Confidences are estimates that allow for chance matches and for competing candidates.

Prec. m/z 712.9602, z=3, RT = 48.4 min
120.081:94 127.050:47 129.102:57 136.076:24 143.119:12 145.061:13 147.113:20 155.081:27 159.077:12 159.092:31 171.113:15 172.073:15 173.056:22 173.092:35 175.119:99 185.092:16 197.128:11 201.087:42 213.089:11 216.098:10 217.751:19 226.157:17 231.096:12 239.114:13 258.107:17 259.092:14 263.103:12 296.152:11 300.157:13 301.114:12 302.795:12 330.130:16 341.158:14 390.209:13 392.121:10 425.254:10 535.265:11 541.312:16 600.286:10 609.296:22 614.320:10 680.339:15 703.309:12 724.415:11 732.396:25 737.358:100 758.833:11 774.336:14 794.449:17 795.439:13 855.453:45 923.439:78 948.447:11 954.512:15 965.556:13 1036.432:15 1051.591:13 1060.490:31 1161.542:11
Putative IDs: {"GDNGEMQDETHWGAFTADR": 0.99}
Modified residues: none | Monoisotopic mass: 2135.8603 Da | Mass error: -0.7 ppm | Intensity explained: 50% | Neutral mass: 2135.859 Da
Fragment assignments: 120.081 Imm-F | 145.061 a2 | 155.081 TA-H2O internal | 159.092 Imm-W | 172.073 NG internal | 173.056 b2 | 173.092 TA internal | 175.119 y1 | 213.089 ET-H2O internal | 231.096 ET internal | 239.114 TH internal | 296.152 y5-H2O²⁺ | 301.114 NGE internal | 609.296 y5 | 680.339 y6 | 703.309 y12²⁺ | 737.358 y7 | 758.833 y13-NH3²⁺ | 923.439 y8 | 1060.490 y9 | 1161.542 y10

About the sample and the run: Conditions of this sample: material: conidial surface peptides (trypsin shaving); medium: potato dextrose agar. Protease for the digest: trypsin. Instrument | Q Exactive HF.